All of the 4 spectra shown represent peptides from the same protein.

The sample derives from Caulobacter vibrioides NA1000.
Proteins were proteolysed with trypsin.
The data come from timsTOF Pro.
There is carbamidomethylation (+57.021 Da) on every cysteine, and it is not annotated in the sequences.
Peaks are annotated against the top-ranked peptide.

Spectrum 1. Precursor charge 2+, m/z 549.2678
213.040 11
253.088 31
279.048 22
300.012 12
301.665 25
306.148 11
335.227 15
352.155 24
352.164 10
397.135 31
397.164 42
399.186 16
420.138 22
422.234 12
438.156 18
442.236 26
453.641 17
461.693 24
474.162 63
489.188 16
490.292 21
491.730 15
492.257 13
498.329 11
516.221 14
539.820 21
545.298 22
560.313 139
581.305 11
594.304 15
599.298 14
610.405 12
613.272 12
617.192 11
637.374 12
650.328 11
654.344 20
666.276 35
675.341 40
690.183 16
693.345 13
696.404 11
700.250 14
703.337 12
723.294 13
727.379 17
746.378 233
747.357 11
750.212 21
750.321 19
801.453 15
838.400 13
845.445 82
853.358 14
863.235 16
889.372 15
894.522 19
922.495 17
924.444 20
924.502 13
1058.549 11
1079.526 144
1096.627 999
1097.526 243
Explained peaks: 560.313 is y6, 675.341 is y7, 746.378 is y8, 845.445 is y9, 352.164 is b3, 666.276 is b7, 1097.526 is prec
Rank 1: DHVADAGSGLR, 0.99

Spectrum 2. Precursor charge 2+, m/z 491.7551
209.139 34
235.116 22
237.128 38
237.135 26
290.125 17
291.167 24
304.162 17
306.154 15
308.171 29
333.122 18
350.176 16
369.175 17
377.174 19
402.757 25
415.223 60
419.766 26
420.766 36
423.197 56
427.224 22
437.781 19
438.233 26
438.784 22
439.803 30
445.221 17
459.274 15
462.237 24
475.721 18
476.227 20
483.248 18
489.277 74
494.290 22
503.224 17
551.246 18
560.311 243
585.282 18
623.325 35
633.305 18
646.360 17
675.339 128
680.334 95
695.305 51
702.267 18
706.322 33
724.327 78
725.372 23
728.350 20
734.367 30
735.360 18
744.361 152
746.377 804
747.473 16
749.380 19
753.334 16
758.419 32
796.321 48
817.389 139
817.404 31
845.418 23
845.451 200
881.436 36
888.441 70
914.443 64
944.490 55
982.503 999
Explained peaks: 489.277 is y5, 560.311 is y6, 675.339 is y7, 746.377 is y8, 845.451 is y9, 237.135 is b2, 308.171 is b3, 423.197 is b4, 551.246 is b6, 695.305 is b8, 415.223 is y4-NH3, 476.227 is b5-H2O, 209.139 is a2, 483.248 is prec-NH3(2+), 982.503 is prec
Rank 1: HVADAGSGLR, 0.99

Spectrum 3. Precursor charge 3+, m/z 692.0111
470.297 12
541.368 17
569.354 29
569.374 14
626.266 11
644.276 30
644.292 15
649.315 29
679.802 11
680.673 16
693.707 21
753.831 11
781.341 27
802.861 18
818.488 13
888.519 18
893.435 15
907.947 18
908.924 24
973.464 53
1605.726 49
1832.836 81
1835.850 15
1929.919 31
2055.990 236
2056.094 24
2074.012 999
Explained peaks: 644.276 is y5, 781.341 is y6, 679.802 is y11(2+), 802.861 is y13(2+), 1832.836 is y15, 973.464 is y16(2+), 649.315 is y16(3+), 470.297 is b4, 888.519 is b8, 626.266 is y5-H2O, 2074.012 is prec
Rank 1: KLDLVFTAQNYHDMHNK, 0.99

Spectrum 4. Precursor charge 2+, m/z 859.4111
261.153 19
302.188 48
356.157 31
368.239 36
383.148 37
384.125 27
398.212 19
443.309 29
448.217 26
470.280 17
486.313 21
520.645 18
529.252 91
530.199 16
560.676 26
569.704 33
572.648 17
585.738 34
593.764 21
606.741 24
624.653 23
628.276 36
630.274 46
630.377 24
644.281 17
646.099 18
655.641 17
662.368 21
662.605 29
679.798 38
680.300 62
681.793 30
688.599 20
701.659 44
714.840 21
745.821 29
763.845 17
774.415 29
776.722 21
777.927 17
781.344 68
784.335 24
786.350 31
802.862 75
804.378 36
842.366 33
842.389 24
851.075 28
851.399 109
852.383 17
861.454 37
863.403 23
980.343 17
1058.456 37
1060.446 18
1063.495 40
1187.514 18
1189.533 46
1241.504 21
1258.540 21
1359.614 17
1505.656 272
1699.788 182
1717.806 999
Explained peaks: 261.153 is y2, 398.212 is y3, 529.252 is y4, 644.281 is y5, 781.344 is y6, 1058.456 is y8, 593.764 is y9(2+), 679.798 is y11(2+), 1505.656 is y12, 802.862 is y13(2+), 774.415 is b7, 786.350 is b13(2+), 1717.806 is prec, 383.148 is internal-MHN, 448.217 is internal-FTAQ, 530.199 is internal-NYHD, 680.300 is y11(2+) isotope
Rank 1: LVFTAQNYHDMHNK, 0.99

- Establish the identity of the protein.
  Methyltransferase (CCNA_01415, A0A0H3C813).

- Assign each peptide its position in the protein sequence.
  KLDLVFTAQNYHDMHNK (148-164), LVFTAQNYHDMHNK (151-164), DHVADAGSGLR (192-202), HVADAGSGLR (193-202).

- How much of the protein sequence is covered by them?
  Covered residues: 28/265 (11%).